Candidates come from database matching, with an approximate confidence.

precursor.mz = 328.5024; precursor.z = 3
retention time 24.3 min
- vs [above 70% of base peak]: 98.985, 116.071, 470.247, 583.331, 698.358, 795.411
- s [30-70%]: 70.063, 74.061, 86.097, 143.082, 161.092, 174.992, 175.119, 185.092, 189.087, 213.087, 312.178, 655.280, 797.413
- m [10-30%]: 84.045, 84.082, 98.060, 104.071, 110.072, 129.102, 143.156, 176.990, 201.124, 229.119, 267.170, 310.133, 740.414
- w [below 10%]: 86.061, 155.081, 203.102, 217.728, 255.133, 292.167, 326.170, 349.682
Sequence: STPDLASHR (confidence 99%)
Chemical formula: C40H66N14O15
Calculated monoisotopic mass: 982.4832 Da
Bond coverage: 6 of 8
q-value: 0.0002
Protein match: Tyrosine-protein phosphatase non-receptor type 14 (PTPN14, Q15678)
Location: 578-586
Organism: Homo sapiens
Residues the ladder does not order: S1-T2, A6-S7
Assigned peaks:
m/z 175.119: y1
m/z 312.178: y2
m/z 470.247: y4
m/z 583.331: y5
m/z 292.167: y5(2+)
m/z 698.358: y6
m/z 349.682: y6(2+)
m/z 795.411: y7
m/z 189.087: b2
m/z 161.092: a2
m/z 185.092: PD-28 internal
m/z 201.124: DL-28 internal
m/z 213.087: PD internal
m/z 229.119: DL internal
m/z 326.170: PDL internal
m/z 74.061: imm(T)
m/z 86.097: imm(L/I)
m/z 110.072: imm(H)

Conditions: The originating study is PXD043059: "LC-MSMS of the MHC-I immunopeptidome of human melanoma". The sample analysed here came from Homo sapiens. Experimental condition: extract: MHC class I immunoprecipitated peptides. Keep in mind that nobody digested this sample with a protease before measuring it. Note that the instrument was orbitrap.